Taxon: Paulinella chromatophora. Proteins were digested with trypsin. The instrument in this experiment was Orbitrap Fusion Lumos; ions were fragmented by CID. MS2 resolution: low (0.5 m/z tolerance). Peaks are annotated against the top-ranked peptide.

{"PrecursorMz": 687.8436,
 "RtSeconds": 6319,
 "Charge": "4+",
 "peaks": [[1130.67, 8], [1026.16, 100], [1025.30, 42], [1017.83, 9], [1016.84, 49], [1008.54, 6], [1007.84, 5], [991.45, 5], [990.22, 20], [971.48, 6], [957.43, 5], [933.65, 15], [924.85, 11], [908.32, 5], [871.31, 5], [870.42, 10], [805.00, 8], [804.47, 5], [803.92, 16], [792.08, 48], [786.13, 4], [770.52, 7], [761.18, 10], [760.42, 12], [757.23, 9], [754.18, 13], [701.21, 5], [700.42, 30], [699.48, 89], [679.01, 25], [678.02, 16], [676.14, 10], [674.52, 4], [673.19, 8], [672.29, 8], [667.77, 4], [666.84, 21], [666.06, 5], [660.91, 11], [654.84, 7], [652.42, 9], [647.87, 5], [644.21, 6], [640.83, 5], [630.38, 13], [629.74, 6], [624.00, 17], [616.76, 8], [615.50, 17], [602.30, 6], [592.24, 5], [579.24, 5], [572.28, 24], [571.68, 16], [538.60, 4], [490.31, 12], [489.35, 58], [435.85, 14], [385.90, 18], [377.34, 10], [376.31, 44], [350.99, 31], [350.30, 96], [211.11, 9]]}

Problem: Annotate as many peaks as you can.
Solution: y1 +K(+229.16) at 376.31 | y2 +I at 489.35 | y3 +I at 602.30 | y4 +P at 699.48 | y4(2+) at 350.30 | y5 +A at 770.52 | y5(2+) at 385.90 | y11(2+) at 760.42 | y12(2+) +S at 803.92 | b5 at 644.21 | b6 +I at 757.23 | b7 +L at 870.42 | b7(2+) at 435.85 | b8 +S at 957.43 | b10(2+) +NA at 571.68 | b11(2+) +S at 615.50 | b16(2+) at 933.65 | b17(2+) +L at 990.22 | b18(2+) +A at 1025.30 | b20(2+) +PI at 1130.67 | b16-NH3(2+) or b16-H2O(2+) at 924.85 | y1 M+1 at 377.34 | y2 M+1 at 490.31 | y4 M+1 at 700.42 | b7 M+1 at 871.31

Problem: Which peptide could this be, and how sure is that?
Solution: {"HEDFDILSNASC(+57.02)TTNC(+57.02)LAPIIK(+229.16)": "99%"}

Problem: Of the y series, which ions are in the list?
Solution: y1, y2, y3, y4, y5, y11 and y12.

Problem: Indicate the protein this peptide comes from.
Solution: Glyceraldehyde-3-phosphate dehydrogenase (gap2, B1X4I9), residues 146 to 167.

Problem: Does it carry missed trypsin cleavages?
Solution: None present.